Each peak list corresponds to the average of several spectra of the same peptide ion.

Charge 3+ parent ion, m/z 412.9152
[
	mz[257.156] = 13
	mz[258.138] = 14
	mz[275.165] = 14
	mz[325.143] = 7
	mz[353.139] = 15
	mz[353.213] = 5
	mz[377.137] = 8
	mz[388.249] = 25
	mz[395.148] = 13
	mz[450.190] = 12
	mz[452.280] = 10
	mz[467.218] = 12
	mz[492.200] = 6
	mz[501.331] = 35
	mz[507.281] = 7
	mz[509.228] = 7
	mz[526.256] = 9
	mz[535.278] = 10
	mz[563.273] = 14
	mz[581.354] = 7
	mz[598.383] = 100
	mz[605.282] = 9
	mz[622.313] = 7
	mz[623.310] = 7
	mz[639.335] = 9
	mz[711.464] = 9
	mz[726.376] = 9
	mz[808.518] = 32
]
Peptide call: NEGKPLPLIQK
Conf.: 0.99
Alternative assignments: none close
PTMs: none
Calculated monoisotopic mass: 1235.7238 Da
Cleavages seen: 6 of 10
Fragment annotation: 598.383 (y5); 501.331 (y4); 808.518 (y7); 388.249 (y3); 258.138 (y2-NH3); 275.165 (y2); 257.156 (y2-H2O); 452.280 (int. PLIQ); 711.464 (y6); 639.335 (b6); 526.256 (b5); 581.354 (y5-NH3); 509.228 (b5-NH3); 622.313 (b6-NH3)

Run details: The material is from Zea mays. Fragmentation technique: CID.